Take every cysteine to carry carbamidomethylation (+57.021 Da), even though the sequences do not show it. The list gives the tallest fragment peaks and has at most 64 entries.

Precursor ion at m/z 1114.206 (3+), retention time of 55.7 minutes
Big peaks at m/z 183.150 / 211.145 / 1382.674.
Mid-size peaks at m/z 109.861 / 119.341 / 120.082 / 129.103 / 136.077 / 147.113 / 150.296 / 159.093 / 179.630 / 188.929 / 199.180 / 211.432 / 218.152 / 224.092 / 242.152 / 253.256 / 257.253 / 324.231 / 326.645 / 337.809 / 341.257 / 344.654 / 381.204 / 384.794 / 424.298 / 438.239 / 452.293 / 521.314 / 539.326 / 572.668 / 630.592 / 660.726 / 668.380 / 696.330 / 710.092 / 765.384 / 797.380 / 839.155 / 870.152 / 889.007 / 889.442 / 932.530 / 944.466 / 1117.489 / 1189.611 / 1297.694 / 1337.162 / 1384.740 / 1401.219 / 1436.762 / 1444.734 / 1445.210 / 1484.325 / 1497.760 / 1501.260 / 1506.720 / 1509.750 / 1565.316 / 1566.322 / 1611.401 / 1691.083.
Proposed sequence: PIIQSEYGAETIAGFHQDPPLMFTEEYQK via the M+1 peak [probable, 90%]
PTMs: none | Chemical formula: C152H223N35O48S | Explained intensity: 52% | From protein: Beta-glucuronidase (GUSB, P08236) | Residues: 535-563 | Species: Homo sapiens | Neutral mass: 3339.596 Da (M+1 peak) | Order not fixed by the main ion series: P1-I2, Y7-D18, P19-F23, Y27-Q28
Labelled peaks:
120.082	imm. F
129.103	y(1)-H2O
136.077	imm. Y
147.113	y(1)
183.150	a(2)
211.145	b(2)
242.152	internal IQ
324.231	b(3)
424.298	a(4)
438.239	y(3)
452.293	b(4)
521.314	b(5)-H2O
539.326	b(5)
668.380	b(6)
696.330	y(5)
797.380	y(6)
1189.611	b(22)-H2O 2+
1382.674	y(11)

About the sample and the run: Biological source: Homo sapiens. Enzyme used for proteolysis: trypsin. Fragmentation was carried out by HCD.